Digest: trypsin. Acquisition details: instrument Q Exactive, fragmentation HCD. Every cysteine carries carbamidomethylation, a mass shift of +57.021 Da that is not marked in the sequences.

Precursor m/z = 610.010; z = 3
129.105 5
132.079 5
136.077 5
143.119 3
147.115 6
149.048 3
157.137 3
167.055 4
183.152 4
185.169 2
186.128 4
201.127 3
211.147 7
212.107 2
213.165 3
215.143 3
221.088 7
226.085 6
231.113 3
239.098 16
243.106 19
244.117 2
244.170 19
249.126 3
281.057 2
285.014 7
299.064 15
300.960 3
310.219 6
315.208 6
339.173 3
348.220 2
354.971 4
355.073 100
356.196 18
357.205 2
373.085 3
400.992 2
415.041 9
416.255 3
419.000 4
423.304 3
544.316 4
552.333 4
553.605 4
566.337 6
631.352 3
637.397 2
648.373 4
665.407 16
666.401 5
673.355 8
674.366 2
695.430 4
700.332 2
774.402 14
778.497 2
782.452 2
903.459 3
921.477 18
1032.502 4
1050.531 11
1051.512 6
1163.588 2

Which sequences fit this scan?
NQLPLVIEFTEQTAPK
Confidence in the match: 99%

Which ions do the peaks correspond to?
129.105 is y1-H2O+, 147.115 is y1+, 226.085 is b2-NH3+, 243.106 is b2+, 244.170 is y2+, 310.219 is internal PLV, 315.208 is y3+, 339.173 is b3-NH3+, 356.196 is b3+, 416.255 is y4+, 423.304 is internal LPLV, 544.316 is y5+, 566.337 is b5+, 648.373 is b6-NH3+, 665.407 is b6+, 673.355 is y6+, 774.402 is y7+, 778.497 is b7+, 903.459 is y8-H2O+, 921.477 is y8+, 1032.502 is y9-H2O+, 1050.531 is y9+, 1163.588 is y10+

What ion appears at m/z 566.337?
m/z 566.337 is due to b5+, that is, the first 5 residues (NQLPL), charge 1+.

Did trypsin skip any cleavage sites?
Missed sites: 0.

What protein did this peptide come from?
Protein disulfide-isomerase (P4HB, P07237), residues 232 to 247.